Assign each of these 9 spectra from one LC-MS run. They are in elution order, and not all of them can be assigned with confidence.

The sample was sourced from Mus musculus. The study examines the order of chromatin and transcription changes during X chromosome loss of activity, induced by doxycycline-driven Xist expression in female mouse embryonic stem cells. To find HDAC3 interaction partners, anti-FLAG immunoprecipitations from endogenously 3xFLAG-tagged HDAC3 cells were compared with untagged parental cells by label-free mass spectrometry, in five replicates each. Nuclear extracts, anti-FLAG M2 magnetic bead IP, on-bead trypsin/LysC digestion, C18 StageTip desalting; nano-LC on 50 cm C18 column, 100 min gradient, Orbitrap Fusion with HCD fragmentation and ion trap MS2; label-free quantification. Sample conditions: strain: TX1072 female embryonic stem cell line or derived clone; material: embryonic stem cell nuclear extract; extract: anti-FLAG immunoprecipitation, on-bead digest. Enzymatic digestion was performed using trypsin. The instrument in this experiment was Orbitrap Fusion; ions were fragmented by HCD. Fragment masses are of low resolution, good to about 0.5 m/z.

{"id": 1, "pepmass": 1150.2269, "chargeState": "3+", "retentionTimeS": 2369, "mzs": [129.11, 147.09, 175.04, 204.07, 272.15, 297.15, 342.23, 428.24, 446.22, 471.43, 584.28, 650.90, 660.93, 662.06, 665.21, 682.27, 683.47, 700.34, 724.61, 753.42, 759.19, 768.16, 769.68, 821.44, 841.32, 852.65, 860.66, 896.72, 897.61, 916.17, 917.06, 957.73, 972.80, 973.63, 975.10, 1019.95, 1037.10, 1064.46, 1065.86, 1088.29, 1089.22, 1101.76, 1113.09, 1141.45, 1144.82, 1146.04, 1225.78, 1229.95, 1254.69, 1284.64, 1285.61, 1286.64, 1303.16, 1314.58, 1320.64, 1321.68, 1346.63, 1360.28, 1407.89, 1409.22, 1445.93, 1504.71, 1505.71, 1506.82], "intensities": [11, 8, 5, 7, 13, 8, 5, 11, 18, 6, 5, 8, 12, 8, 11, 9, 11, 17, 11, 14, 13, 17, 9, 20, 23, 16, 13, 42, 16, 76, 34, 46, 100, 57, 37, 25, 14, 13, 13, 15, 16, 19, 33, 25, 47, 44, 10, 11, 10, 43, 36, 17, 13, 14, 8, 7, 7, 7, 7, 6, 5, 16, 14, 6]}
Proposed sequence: ATLANGHRPGQQSESPAQLPSPACTSTQ[Deamidated]WPTTK [toss-up]; else ATLANGHRPGQQSESPAQLPSPACTSTQWPTTK isolated at M+1 [long shot]
What each peak is (best match): 972.80 (b19^2); 916.17 (b18^2); 957.73 (y18^2); 896.72 (b27^3); 1113.09 (b22^2); 821.44 (b8); 1101.76 (b32^3); 446.22 (y4); 768.16 (b15^2); 1314.58 (y25^2); 753.42 (y14^2); 1065.86 (y20^2); 1064.46 (b21^2); 724.61 (b14^2); 428.24 (y4-18); 665.21 (b7); 129.11 (y1-18); 147.09 (y1); 1409.22 (b28^2); 471.43 (b5); 175.04 (y3^2)

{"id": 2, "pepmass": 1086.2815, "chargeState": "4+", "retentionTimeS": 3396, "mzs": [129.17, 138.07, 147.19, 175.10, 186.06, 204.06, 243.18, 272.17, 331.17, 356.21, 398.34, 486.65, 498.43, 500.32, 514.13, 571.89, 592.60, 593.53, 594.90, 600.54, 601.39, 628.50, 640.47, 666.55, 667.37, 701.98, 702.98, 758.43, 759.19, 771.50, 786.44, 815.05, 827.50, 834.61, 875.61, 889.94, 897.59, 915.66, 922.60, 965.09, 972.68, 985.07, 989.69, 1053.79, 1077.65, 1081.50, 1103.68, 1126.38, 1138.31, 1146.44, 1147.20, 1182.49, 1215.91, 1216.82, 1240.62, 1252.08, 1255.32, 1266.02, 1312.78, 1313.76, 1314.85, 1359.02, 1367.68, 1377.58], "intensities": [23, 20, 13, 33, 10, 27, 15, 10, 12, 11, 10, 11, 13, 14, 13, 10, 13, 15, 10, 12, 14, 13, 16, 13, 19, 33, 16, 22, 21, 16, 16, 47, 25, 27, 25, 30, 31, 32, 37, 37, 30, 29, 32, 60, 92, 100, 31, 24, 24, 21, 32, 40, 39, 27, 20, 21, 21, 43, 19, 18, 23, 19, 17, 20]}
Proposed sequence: HQVEVHNQNNMALAENFALATLDHNGEVAAASRPQTEPSK isolated at M+3 [likely]; else HQVEVHNQNNMALAEN[Deamidated]FALATLDHNGEVAAASRPQTEPSK isolated at M+2 [long shot]
A deamidated peptide is hard to tell from a heavier isotope of the unmodified one.
What each peak is (best match): 1182.49 (y23^2 or b10-18); 701.98 (b12^2); 915.66 (b16^2); 972.68 (b8); 889.94 (y17^2); 875.61 (y25^3); 129.17 (y1-18); 758.43 (b13^2); 1146.44 (y22^2); 1377.58 (y26^2); 1359.02 (y38^3); 1312.78 (y25^2); 786.44 (y7); 666.55 (b11^2); 147.19 (y1); 331.17 (y3); 486.65 (b8^2)

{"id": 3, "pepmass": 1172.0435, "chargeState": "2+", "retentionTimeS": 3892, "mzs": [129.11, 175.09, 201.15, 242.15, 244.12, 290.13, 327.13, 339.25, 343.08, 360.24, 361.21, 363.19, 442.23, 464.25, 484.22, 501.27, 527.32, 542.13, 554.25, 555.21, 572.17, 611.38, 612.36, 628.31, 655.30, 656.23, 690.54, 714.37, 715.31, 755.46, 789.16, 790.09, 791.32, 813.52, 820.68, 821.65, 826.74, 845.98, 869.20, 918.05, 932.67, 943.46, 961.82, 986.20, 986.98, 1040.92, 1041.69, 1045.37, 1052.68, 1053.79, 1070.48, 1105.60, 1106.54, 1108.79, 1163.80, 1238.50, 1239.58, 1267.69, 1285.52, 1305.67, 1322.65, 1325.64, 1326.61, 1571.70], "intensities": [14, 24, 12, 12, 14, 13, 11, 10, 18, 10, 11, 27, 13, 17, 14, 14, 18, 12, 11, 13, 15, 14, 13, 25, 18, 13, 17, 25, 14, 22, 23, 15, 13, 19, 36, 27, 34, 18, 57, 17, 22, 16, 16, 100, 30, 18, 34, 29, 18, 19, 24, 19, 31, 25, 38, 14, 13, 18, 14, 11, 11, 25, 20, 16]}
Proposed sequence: LSGNEATVGNDTLQEVCFTSEK isolated at M+1 [likely]; else LSGNEATVGN[Deamidated]DTLQEVCFTSEK [long shot]
What each peak is (best match): 986.20 (y18^2); 826.74 (y15-18^2); 363.19 (y3); 714.37 (y6); 1070.48 (y9); 755.46 (b8-17); 813.52 (y7); 1267.69 (y11-17); 655.30 (b7-18); 464.25 (y4); 943.46 (b10); 572.17 (b6); 611.38 (y5); 501.27 (b5); 129.11 (y1-18); 484.22 (b5-17); 715.31 (y6 iso1); 555.21 (b6-17); 201.15 (b2); 554.25 (b6-18)

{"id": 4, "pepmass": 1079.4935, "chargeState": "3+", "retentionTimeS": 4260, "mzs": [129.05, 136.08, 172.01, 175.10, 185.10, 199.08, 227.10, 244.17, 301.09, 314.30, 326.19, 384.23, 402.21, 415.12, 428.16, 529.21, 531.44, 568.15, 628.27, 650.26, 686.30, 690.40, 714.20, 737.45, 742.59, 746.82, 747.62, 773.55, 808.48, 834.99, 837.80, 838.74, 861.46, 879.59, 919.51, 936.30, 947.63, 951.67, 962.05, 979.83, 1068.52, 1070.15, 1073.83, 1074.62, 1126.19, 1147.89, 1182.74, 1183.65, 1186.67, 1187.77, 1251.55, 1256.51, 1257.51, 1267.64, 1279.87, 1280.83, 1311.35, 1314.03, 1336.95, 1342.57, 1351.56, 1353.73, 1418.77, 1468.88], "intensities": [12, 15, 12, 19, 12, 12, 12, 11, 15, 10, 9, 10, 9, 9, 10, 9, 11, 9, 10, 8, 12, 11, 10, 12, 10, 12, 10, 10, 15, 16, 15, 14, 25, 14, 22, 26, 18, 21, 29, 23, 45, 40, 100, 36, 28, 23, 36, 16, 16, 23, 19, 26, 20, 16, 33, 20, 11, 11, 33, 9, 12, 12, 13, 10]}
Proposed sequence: NGETYNGHLVSCDNWM[Oxidation]NINLREVICTS[Dehydrated]R [long shot]
What each peak is: 1073.83 (precursor-18^3); 1068.52 (b10-17); 1182.74 (y20^2); 1336.95 (y23^2); 1279.87 (y22^2); 1126.19 (y19^2); 979.83 (y25^3); 919.51 (b16^2); 1251.55 (y21^2); 175.10 (y1); 1267.64 (y11-18); 301.09 (b3); 136.08 (imm Y); 172.01 (b2); 227.10 (y2-17); 244.17 (y2); 384.23 (b4-18); 1468.88 (y25^2); 402.21 (b4)

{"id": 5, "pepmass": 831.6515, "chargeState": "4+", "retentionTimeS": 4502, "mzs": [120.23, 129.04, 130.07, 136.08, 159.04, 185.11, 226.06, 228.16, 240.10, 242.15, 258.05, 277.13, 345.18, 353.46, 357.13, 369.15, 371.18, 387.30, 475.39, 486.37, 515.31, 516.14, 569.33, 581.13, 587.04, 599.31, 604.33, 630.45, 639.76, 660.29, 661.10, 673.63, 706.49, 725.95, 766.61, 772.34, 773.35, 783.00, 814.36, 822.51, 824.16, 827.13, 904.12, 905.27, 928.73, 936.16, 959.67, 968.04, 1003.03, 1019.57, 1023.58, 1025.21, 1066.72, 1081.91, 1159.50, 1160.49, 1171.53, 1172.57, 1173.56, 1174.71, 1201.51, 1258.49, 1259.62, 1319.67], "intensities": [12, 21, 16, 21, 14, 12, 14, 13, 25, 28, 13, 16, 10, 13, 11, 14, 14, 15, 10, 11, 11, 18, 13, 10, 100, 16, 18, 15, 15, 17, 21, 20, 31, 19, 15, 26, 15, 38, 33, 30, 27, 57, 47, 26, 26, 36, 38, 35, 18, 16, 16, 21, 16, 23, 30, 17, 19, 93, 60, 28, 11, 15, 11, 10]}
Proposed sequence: Q[Deamidated]QEFEQKEEVLQELNMFPQLDDEATRK [toss-up]; else QQ[Deamidated]EFEQKEEVLQELNMFPQLDDEATRK [long shot]; else QQEFEQ[Deamidated]KEEVLQELNMFPQLDDEATRK [long shot]
Too few site-determining ions to place the modification firmly.
What each peak is (best match): 587.04 (y10^2); 1172.57 (y10); 1173.56 (y10 iso1); 827.13 (precursor-18^4); 904.12 (y15^2); 783.00 (y13^2); 968.04 (y16^2); 1159.50 (b9-18); 824.16 (b13^2); 240.10 (b2-18); 129.04 (y1-18); 725.95 (y12^2); 604.33 (y5); 1003.03 (b16^2); 660.29 (y11^2); 387.30 (b3 or y3-17); 369.15 (b3-18); 258.05 (b2); 120.23 (imm F); 475.39 (y4); 1319.67 (y11)

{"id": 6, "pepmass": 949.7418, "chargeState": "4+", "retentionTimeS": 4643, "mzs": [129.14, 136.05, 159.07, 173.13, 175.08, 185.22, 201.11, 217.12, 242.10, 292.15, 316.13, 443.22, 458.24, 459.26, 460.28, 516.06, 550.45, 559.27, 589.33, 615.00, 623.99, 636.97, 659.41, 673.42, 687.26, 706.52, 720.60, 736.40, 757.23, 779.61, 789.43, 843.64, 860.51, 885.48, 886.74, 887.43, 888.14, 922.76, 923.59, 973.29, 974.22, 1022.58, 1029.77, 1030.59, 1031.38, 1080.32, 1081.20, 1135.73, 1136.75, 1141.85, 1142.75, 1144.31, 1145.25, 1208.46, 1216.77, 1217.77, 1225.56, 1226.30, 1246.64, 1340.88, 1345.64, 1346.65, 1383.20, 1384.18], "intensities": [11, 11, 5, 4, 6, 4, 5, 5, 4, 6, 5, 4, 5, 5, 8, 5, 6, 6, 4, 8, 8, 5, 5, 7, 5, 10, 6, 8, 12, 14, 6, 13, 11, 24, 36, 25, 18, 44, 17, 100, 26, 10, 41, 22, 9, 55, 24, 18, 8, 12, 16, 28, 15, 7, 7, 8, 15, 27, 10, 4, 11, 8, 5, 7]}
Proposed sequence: SLKETTEQLSEVYQTLTASQSVVHLHPTVQPSTR isolated at M+1 [toss-up]; else SLKETTEQLSEVYQTLTASQ[Deamidated]SVVHLHPTVQPSTR [long shot]; else SLKETTEQLSEVYQ[Deamidated]TLTASQSVVHLHPTVQPSTR [long shot]
What each peak is (best match): 973.29 (y18^2); 1080.32 (y20^2); 922.76 (y17^2 or y25^3); 1029.77 (y19^2); 1144.31 (y21^2); 885.48 (y8); 1135.73 (y10); 1225.56 (y22^2); 779.61 (y14^2); 843.64 (y15^2); 1345.64 (b12); 136.05 (imm Y); 1246.64 (b11); 1022.58 (y9); 1136.75 (y10 iso1); 460.28 (y4); 1346.65 (b12 iso1); 623.99 (b11^2); 1216.77 (y22-18^2); 673.42 (b12^2); 720.60 (y20^3); 175.08 (y1); 789.43 (b7); 1383.20 (y25^2); 459.26 (b8^2); 636.97 (y11^2); 687.26 (y6); 516.06 (b9^2); 201.11 (b2); 458.24 (b4); 173.13 (a2)

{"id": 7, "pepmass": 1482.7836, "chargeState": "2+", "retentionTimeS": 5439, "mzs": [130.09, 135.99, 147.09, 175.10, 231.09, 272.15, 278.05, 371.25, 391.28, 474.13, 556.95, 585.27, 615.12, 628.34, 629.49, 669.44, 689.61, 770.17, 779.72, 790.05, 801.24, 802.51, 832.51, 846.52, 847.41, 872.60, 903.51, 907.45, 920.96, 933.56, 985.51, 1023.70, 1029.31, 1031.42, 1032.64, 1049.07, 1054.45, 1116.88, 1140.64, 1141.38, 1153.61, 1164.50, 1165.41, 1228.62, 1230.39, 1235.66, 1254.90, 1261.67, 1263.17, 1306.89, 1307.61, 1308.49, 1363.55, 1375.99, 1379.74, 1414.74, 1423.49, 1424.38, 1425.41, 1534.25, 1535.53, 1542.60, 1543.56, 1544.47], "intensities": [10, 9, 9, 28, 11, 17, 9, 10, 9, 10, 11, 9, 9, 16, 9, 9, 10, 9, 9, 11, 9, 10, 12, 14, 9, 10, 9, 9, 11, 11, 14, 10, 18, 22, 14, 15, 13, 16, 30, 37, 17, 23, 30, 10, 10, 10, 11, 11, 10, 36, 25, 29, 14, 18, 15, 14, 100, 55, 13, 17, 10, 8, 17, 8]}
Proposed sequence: DSLTTTDSSKQPEPLPLPLAASETLVPR isolated at M+1 [very likely]
Theoretical neutral mass: 2962.5499 Da
Explained intensity: 12%
What each peak is: 175.10 (y1); 1164.50 (b11); 1153.61 (y11); 272.15 (y2); 1261.67 (b12); 872.60 (y8); 371.25 (y3); 585.27 (y5)

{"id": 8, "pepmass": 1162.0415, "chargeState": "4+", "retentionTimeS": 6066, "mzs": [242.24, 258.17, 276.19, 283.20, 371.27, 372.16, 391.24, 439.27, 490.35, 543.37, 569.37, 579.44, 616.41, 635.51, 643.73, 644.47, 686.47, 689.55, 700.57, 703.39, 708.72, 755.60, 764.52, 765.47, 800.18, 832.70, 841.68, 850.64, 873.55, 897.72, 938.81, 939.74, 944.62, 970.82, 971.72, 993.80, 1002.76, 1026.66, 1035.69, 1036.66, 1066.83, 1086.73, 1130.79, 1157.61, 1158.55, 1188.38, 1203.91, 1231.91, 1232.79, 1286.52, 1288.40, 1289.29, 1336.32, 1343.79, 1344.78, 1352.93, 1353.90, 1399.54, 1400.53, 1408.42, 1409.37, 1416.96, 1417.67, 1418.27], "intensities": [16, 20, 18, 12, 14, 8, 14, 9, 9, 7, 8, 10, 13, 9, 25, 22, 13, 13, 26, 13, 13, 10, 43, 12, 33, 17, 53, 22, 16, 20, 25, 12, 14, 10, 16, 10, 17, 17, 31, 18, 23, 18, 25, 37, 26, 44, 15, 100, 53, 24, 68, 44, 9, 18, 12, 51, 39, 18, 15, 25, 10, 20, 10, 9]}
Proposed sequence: MEENQHSTAEELQATLQELSDQQQMVQELTAEN[Deamidated]EKLVDEK [toss-up]; else MEENQHSTAEELQATLQELSDQQQMVQ[Deamidated]ELTAENEKLVDEK [long shot]
Too few site-determining ions to place the modification firmly.
What each peak is (best match): 1231.91 (y21^2); 1288.40 (y22^2); 1352.93 (y23^2); 1188.38 (y20^2); 764.52 (b13^2); 800.18 (b14^2); 1035.69 (b18^2); 700.57 (b12^2); 643.73 (b11^2); 1286.52 (b11); 850.64 (b15^2); 258.17 (y2-18); 276.19 (y2); 1399.54 (b12); 873.55 (y15^2); 1400.53 (b12 iso1); 391.24 (y3); 1417.67 (y24^2); 579.44 (b10^2); 490.35 (y4)

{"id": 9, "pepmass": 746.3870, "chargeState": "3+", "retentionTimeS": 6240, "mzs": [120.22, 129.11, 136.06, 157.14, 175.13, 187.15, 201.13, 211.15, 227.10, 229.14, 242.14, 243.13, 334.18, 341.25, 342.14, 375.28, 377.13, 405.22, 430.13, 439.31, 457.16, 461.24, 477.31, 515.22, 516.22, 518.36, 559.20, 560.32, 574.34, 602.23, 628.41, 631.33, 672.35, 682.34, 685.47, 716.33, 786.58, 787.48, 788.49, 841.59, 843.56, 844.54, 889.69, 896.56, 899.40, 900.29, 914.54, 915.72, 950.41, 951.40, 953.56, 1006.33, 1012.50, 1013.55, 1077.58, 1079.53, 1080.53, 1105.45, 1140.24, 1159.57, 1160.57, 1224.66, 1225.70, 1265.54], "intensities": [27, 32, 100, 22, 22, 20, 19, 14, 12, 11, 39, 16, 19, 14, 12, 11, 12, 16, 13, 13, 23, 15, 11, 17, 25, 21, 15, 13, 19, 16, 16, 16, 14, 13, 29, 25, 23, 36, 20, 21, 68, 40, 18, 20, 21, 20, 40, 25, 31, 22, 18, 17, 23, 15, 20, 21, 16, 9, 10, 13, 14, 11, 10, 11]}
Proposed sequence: IQVPNCDEIFYAGTGNLLLR isolated at M+1 [near certain]
Theoretical neutral mass: 2235.1358 Da
Explained intensity: 46%
What each peak is: 136.06 (imm Y); 843.56 (y8); 914.54 (y9); 844.54 (y8 iso1); 242.14 (b2); 685.47 (y6); 120.22 (imm F); 915.72 (y9 iso1); 786.58 (y7); 1012.50 (b9); 157.14 (y1-18); 175.13 (y1); 899.40 (b8); 1077.58 (y10); 896.56 (y9-18); 201.13 (y3^2); 628.41 (y5); 1013.55 (b9 iso1); 341.25 (b3); 1159.57 (b10); 1224.66 (y11); 1225.70 (y11 iso1)